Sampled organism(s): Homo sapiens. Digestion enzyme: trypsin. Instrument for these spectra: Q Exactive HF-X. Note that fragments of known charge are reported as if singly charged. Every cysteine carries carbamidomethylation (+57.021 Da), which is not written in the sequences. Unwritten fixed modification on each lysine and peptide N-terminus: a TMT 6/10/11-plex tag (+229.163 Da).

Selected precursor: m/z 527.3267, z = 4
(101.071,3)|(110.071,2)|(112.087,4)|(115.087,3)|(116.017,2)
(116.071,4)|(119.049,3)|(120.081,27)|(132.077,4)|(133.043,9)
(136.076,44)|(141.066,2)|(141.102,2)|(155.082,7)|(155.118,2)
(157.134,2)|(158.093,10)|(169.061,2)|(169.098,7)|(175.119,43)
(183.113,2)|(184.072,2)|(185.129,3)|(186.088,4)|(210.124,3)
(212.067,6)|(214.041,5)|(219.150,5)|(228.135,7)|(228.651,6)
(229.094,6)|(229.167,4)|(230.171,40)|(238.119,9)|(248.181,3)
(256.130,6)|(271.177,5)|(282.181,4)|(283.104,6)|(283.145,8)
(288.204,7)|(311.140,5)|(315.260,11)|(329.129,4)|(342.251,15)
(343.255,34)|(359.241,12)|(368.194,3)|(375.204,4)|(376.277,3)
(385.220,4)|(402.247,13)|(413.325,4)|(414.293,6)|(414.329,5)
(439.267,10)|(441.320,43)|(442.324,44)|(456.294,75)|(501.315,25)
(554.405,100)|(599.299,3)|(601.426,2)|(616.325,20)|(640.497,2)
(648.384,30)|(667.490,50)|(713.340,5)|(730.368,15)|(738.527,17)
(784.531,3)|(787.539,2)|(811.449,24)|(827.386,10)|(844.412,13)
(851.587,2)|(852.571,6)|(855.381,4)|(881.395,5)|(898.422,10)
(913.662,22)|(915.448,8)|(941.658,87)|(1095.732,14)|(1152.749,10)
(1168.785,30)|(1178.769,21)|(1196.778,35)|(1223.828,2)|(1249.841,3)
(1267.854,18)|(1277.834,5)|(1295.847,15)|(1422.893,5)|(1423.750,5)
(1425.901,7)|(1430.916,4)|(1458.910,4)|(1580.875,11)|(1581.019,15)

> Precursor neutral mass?
Using (m/z − 1.00728) × 4, the mass is 2105.278 Da.

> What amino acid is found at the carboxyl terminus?
Arginine, written R.

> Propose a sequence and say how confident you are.
  LAGLKPGTVYFVQVR, 99%

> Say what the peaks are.
101.071 (immonium Q); 112.087 (immonium R-17); 120.081 (immonium F); 136.076 (immonium Y); 158.093 (y1-17); 175.119 (y1); 230.171 (intact tag); 238.119 (internal PGT-18); 256.130 (internal PGT); 315.260 (a1); 343.255 (b1); 375.204 (internal FVQ); 385.220 (y3-17); 402.247 (y3); 414.293 (b2); 501.315 (y4); 648.384 (y5); 811.449 (y6); 913.662 (a5); 941.658 (b5); 1095.732 (b7); 1168.785 (a8); 1178.769 (b8-18); 1196.778 (b8); 1267.854 (a9); 1277.834 (b9-18); 1295.847 (b9); 1430.916 (a10); 1458.910 (b10)

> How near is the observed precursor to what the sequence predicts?
The theoretical value, m/z 527.3264, yields a relative error of +0.5 ppm.

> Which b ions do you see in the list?
b1, b2, b5, b7, b8, b9 and b10.

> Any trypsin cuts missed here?
Missed sites: 0.

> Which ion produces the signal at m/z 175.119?
Ion: y1. m/z: 175.119. Corresponds to the last residue (R), charge 1+.